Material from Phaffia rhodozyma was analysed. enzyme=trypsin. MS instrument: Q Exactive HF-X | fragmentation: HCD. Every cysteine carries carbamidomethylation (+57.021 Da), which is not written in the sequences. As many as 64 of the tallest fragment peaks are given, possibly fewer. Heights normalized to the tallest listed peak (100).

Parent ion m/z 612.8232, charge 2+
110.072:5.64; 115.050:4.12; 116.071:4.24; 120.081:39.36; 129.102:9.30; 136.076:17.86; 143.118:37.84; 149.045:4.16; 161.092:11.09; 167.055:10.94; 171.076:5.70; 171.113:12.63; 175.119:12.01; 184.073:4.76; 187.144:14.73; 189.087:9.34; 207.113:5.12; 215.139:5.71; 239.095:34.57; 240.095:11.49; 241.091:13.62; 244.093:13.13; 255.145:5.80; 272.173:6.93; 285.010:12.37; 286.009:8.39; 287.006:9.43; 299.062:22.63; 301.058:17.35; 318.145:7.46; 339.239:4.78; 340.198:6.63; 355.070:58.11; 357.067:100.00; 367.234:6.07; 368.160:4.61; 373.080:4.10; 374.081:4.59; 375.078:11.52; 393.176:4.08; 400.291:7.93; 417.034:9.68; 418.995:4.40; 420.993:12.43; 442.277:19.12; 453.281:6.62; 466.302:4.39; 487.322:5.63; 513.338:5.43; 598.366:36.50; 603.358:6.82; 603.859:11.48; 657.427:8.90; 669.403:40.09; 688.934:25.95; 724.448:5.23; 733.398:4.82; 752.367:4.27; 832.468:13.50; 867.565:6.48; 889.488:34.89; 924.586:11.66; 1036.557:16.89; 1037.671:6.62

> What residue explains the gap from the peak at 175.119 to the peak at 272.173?
Difference 97.054, in line with proline (P) (residue mass 97.053).

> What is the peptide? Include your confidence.
TSFGYAGVGLPR (confident)

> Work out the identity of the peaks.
{"y1": 175.119, "y2": 272.173, "y4": 442.277, "y6": 598.366, "y7": 669.403, "y8": 832.468, "y9": 889.488, "y10": 1036.557, "b2": 189.087, "b4": 393.176, "y2-17": 255.145, "b2-18": 171.076, "b3-18": 318.145, "a2": 161.092, "internal-VGLP": 367.234, "internal-FGY": 368.160, "Imm-F": 120.081, "Imm-Y": 136.076}

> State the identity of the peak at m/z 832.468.
m/z 832.468, ion y8, the last 8 residues (YAGVGLPR), charge 1+.